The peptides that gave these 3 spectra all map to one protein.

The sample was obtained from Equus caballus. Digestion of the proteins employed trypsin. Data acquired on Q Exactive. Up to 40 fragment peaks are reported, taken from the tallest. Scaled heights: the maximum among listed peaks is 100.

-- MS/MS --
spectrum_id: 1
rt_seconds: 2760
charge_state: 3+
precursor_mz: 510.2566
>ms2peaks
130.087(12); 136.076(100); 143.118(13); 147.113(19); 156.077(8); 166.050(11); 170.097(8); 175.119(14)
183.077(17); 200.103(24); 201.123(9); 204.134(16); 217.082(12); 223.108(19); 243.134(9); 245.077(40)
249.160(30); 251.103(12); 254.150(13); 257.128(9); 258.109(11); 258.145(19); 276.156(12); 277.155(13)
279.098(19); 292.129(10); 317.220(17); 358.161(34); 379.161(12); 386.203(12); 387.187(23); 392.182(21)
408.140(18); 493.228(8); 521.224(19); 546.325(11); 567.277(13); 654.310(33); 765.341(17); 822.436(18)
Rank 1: LYDELLQSYQEK (confidence 99%)
What each peak is: 130.087 y_1-NH3; 136.076 Y immonium; 147.113 y_1; 217.082 internal DE-CO; 223.108 internal SY-CO; 243.134 internal EL; 245.077 internal DE; 249.160 a_2; 251.103 internal SY; 258.109 internal QE; 258.145 y_2-H2O; 276.156 y_2; 277.155 b_2; 279.098 internal YD; 292.129 internal YQ; 358.161 internal DEL; 379.161 internal QSY; 386.203 y_3-H2O; 387.187 y_3-NH3; 392.182 b_3; 408.140 internal YDE; 493.228 a_4; 521.224 b_4; 567.277 y_4; 654.310 y_5; 765.341 y_6-NH3

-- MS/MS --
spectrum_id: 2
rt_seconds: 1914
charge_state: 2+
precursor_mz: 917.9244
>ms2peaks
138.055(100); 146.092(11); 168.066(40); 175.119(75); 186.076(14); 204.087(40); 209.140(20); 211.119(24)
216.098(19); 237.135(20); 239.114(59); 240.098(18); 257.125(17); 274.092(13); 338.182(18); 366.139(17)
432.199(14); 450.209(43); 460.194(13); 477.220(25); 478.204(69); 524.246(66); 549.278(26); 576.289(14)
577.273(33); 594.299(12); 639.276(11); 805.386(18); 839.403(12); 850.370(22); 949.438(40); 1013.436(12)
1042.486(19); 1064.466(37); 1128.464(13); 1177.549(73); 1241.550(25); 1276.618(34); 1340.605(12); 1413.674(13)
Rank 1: QQTHVLDVM[+15.9949]QDSFDR (confidence 99%)
What each peak is: 175.119 y_1; 209.140 internal HV-CO; 237.135 internal HV; 239.114 b_2-H2O; 240.098 b_2-NH3; 257.125 b_2; 338.182 internal THV; 477.220 b_4-H2O; 478.204 b_4-NH3; 524.246 y_4; 576.289 b_5-H2O; 577.273 b_5-NH3; 594.299 b_5; 639.276 y_5; 805.386 b_7-NH3; 850.370 y_7-CH4SO; 949.438 y_8-CH4SO; 1013.436 y_8; 1064.466 y_9-CH4SO; 1128.464 y_9; 1177.549 y_10-CH4SO; 1241.550 y_10; 1276.618 y_11-CH4SO; 1340.605 y_11; 1413.674 y_12-CH4SO

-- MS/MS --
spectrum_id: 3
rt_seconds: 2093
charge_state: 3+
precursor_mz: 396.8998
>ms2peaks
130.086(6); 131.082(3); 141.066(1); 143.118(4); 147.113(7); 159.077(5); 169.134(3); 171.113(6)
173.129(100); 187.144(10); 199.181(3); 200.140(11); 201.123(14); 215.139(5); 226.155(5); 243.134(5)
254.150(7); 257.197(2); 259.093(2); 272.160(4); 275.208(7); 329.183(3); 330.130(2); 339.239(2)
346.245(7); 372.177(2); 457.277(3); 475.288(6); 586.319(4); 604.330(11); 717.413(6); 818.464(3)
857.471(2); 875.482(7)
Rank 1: SLLGTLEEAKK (confidence 99%)
What each peak is: 130.086 y_1-NH3; 131.082 internal GT-CO; 141.066 internal GT-H2O; 143.118 internal LG-CO; 147.113 y_1; 159.077 internal GT; 171.113 internal LG; 173.129 a_2; 187.144 internal TL-CO; 200.140 internal AK; 201.123 b_2; 215.139 internal TL; 243.134 internal LE; 254.150 internal LGT-H2O; 257.197 y_2-H2O; 259.093 internal EE; 272.160 internal LGT; 275.208 y_2; 329.183 internal EAK; 330.130 internal EEA; 346.245 y_3; 372.177 internal LEE; 457.277 y_4-H2O; 475.288 y_4; 586.319 y_5-H2O; 604.330 y_5; 717.413 y_6; 818.464 y_7; 857.471 y_8-H2O; 875.482 y_8

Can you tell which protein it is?
Clusterin (CLU, Q29482).

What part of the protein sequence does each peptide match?
SLLGTLEEAKK (68-78), QQTHVLDVMQDSFDR (167-181), LYDELLQSYQEK (340-351).

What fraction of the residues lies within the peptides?
They account for 38 of the protein's 449 residues (8%).